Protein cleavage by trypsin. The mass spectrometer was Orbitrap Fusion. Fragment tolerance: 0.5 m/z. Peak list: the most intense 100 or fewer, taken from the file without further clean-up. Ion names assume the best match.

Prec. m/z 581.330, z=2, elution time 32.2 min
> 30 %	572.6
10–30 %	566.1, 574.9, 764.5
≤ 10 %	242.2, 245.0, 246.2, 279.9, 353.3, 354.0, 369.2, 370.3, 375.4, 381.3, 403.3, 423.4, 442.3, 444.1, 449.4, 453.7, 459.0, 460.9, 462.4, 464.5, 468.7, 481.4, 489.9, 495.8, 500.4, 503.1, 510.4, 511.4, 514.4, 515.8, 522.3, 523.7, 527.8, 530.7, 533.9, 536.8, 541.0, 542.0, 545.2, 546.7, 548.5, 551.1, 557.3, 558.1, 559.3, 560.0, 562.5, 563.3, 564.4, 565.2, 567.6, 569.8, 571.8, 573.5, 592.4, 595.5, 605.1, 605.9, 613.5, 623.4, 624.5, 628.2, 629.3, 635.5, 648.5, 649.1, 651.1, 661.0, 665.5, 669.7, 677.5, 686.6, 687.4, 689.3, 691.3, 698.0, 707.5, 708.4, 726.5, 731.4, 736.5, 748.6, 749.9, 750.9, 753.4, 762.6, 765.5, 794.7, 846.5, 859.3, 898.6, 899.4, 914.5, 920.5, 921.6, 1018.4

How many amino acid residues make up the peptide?
Number of residues: 10.

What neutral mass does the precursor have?
1160.645 Da, i.e. (m/z − 1.00728) × 2.

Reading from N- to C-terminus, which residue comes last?
It is lysine (K).

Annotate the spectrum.
y2 +VK 246.2
y4 +FE 522.3
y5 +I 635.5
y6 +E 764.5
y8 +GV 920.5
b4-17 381.3
b5-17 510.4
b6-17 623.4
precursor-18^2 572.6
b5-17 M+1 511.4
b6-17 M+1 624.5
y6 M+1 765.5
y8 M+1 921.6

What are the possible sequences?
* QLGVEIFEVK: 0.99